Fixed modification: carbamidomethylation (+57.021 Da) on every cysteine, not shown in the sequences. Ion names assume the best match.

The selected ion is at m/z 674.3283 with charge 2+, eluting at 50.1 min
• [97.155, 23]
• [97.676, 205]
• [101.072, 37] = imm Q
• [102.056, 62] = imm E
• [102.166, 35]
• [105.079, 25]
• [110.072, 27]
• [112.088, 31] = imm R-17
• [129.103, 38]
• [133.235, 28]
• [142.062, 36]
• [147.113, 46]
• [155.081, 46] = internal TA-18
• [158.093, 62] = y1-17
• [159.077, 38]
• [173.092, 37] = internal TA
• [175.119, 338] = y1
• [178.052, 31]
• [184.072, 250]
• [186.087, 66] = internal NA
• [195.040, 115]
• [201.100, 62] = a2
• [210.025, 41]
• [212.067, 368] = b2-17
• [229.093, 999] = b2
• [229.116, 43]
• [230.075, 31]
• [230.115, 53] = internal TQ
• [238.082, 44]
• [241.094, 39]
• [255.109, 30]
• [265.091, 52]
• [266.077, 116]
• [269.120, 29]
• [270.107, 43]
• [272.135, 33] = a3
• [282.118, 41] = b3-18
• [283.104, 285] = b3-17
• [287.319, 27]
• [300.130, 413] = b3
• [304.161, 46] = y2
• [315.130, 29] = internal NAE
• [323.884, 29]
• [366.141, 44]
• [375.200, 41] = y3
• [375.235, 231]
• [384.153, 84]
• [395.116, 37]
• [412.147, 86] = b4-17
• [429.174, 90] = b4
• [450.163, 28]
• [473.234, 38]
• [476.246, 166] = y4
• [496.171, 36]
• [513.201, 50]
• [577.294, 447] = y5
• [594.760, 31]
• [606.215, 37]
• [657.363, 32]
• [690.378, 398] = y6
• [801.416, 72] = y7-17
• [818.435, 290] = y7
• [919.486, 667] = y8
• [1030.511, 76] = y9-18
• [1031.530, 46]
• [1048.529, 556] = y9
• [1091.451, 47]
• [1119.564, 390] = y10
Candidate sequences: {"NNAETQLTTAER": 0.99}
Molecular formula: C53H90N18O23 | Theoretical neutral mass: 1346.6426 Da | Error: -0.4 ppm | Bonds covered: 10 of 11

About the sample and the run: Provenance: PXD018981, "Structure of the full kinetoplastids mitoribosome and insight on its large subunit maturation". Species listed for the study: Leishmania tarentolae and Trypanosoma cruzi cruzi. The enzyme used for digestion was trypsin. Measured on Q Exactive (HCD).